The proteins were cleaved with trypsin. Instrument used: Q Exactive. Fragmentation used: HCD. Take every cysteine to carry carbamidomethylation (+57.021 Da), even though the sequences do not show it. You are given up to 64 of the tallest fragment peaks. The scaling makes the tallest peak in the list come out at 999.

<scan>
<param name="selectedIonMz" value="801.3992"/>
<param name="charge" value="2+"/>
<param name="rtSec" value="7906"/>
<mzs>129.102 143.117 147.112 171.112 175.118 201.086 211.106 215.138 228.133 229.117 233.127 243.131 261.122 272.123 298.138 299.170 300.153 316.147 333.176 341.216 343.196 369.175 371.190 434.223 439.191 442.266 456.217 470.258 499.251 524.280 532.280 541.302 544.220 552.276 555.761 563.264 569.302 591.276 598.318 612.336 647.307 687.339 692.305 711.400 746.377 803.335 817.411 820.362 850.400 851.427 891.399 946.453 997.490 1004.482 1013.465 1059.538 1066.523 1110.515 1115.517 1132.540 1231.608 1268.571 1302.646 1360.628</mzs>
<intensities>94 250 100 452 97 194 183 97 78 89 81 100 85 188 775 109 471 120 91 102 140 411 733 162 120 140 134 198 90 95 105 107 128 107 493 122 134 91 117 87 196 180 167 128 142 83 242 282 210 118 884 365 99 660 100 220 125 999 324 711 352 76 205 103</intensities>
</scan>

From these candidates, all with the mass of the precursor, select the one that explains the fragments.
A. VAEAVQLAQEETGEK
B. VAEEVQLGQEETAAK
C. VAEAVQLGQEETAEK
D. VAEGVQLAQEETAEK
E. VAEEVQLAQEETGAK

Choice A (VAEAVQLAQEETGEK).

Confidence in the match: high, 99%
Assignments: 147.112 -> y1+, 333.176 -> y3+, 434.223 -> y4+, 563.264 -> y5+, 692.305 -> y6+, 820.362 -> y7+, 891.399 -> y8+, 1004.482 -> y9+, 1132.540 -> y10+, 1231.608 -> y11+, 1302.646 -> y12+, 171.112 -> b2+, 300.153 -> b3+, 371.190 -> b4+, 470.258 -> b5+, 598.318 -> b6+, 711.400 -> b7+, 129.102 -> y1-H2O+, 316.147 -> y3-NH3+, 803.335 -> y7-NH3+, 1115.517 -> y10-NH3+, 143.117 -> a2+, 343.196 -> a4+, 442.266 -> a5+, 201.086 -> AE internal, 228.133 -> VQ internal, 272.123 -> AEA internal, 299.170 -> AVQ internal, 341.216 -> VQL internal